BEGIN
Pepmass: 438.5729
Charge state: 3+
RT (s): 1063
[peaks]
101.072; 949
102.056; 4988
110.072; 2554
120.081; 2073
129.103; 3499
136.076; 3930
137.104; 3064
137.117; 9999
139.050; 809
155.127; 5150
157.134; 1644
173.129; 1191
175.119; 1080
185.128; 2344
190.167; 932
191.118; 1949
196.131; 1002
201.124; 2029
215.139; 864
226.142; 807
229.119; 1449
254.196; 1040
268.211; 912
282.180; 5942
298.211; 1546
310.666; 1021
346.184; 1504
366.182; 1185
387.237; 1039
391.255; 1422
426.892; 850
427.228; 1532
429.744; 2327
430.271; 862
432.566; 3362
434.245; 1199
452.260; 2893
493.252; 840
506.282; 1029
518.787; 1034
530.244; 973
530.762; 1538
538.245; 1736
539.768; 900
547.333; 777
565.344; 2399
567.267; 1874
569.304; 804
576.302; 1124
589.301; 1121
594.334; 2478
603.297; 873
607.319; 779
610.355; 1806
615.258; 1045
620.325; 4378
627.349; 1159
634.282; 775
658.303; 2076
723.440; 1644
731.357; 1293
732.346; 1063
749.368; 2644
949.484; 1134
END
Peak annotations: {"102.06": "immonium E", "110.07": "immonium H", "137.12": "y1-H2O", "155.13": "y1", "196.13": "y3(2+)", "254.20": "y2", "310.67": "y5(2+)", "366.18": "y6-H2O(2+)", "391.26": "y3", "432.57": "precursor-H2O(3+)", "434.25": "b4-H2O", "452.26": "b4", "506.28": "y4", "530.76": "b9(2+)", "539.77": "y9(2+)", "547.33": "b5-H2O", "565.34": "b5", "589.30": "y10(2+)", "603.30": "y5-NH3", "620.33": "y5", "731.36": "y6-H2O", "732.35": "y6-NH3", "749.37": "y6", "949.48": "y8"}
Top candidate: K[+8.0142]VESLENDHVK[+8.0142]
Reliability: 0.99
PTMs: a heavy SILAC label on K1 and a heavy SILAC label on K11 | Molecular formula: C43[13C]12H92N12[15N]4O20 | Theoretical neutral mass: 1312.6958 Da | Cleavages seen: 10 of 10 | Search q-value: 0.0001

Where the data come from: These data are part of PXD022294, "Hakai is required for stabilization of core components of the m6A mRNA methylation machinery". The sample under study is from Drosophila melanogaster. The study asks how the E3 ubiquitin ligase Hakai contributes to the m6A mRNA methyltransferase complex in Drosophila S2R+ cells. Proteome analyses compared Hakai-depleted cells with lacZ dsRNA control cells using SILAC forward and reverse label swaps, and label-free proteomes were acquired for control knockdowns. The sample: strain: S2R+; material: cells; silac mix: Hakai knockdown (heavy) vs lacZ control knockdown (light), forward. Cleaved with trypsin. Run on Q Exactive Plus, fragmented with HCD.